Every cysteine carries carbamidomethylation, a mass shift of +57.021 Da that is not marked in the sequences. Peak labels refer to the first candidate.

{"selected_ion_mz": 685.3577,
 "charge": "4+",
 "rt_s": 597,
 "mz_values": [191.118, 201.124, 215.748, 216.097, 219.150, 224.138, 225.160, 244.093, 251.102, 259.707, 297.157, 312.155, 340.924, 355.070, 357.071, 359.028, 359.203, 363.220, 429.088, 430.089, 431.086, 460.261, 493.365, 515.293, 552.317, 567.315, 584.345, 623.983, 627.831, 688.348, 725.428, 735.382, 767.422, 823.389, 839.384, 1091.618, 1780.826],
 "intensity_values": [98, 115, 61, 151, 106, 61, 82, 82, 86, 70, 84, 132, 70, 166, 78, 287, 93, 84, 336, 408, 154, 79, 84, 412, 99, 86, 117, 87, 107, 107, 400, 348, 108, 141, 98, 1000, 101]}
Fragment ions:
| m/z | ion |
|---|---|
| 767.422 | y_6 |
| 1091.618 | y_9 |
| 627.831 | y_10^2+ |
| 735.382 | y_12^2+ |
| 839.384 | b_7 |
| 201.124 | a_2 |
Shortlist:
  LDQYYGVLAFVTNYPNLYDTLKK - about even, 60%
  something unlisted - about even, 40%

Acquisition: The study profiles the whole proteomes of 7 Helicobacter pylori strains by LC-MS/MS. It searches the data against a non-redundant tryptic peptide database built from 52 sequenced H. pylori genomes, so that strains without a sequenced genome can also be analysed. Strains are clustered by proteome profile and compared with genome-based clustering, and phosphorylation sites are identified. Experimental condition: organism: Helicobacter pylori. The digest was prepared with trypsin.